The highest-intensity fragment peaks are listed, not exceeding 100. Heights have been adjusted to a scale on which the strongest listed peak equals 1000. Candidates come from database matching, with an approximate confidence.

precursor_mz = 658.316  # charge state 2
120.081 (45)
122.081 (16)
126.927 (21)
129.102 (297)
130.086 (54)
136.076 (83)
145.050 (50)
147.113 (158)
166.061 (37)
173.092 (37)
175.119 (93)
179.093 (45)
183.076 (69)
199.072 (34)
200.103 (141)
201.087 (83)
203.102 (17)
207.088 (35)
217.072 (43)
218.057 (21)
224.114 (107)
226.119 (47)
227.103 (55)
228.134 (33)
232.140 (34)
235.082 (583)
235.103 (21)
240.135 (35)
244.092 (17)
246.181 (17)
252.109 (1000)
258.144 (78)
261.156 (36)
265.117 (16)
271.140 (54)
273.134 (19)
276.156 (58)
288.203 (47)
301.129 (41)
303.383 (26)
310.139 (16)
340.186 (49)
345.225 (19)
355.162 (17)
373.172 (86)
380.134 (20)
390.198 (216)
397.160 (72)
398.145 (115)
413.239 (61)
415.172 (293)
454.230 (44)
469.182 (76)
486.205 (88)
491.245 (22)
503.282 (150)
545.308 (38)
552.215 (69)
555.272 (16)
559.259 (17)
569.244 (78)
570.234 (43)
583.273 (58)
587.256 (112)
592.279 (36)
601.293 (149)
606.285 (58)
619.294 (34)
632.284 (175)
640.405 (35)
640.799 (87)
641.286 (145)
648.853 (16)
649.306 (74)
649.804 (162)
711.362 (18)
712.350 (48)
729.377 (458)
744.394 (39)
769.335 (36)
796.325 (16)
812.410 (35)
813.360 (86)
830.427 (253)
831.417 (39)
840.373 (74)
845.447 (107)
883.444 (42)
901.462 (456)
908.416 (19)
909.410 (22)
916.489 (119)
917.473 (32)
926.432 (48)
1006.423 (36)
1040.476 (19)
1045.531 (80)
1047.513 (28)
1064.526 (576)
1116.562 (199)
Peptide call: NHYATPEINEK
Assignment confidence: firm
Alternative assignments: none in contention
Formula: C57H86N16O20
Matched intensity: 70%
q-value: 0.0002
Fragment matches: 147.113 [y1] | 276.156 [y2] | 390.198 [y3] | 503.282 [y4] | 729.377 [y6] | 830.427 [y7] | 901.462 [y8] | 1064.526 [y9] | 601.293 [y10^2+] | 252.109 [b2] | 415.172 [b3] | 486.205 [b4] | 587.256 [b5] | 926.432 [b8] | 1040.476 [b9] | 129.102 [y1-H2O] | 130.086 [y1-NH3] | 258.144 [y2-H2O] | 373.172 [y3-NH3] | 711.362 [y6-H2O] | 712.350 [y6-NH3] | 812.410 [y7-H2O] | 883.444 [y8-H2O] | 235.082 [b2-NH3] | 397.160 [b3-H2O] | 398.145 [b3-NH3] | 469.182 [b4-NH3] | 569.244 [b5-H2O] | 570.234 [b5-NH3] | 796.325 [b7-NH3] | 909.410 [b8-NH3] | 224.114 [a2] | 559.259 [a5] | 649.306 [parent-H2O^2+] | 649.804 [parent-NH3^2+] | 173.092 [int AT] | 227.103 [int PE] | 228.134 [int IN] | 244.092 [int NE] | 273.134 [int HY-CO] | 301.129 [int HY] | 340.186 [int PEI] | 454.230 [int PEIN] | 583.273 [int PEINE] | 136.076 [immonium Y]

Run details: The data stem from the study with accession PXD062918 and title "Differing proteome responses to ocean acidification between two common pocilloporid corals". The sample material stems from Stylophora pistillata. Proteolysis was carried out with trypsin. Ions fragmented via HCD.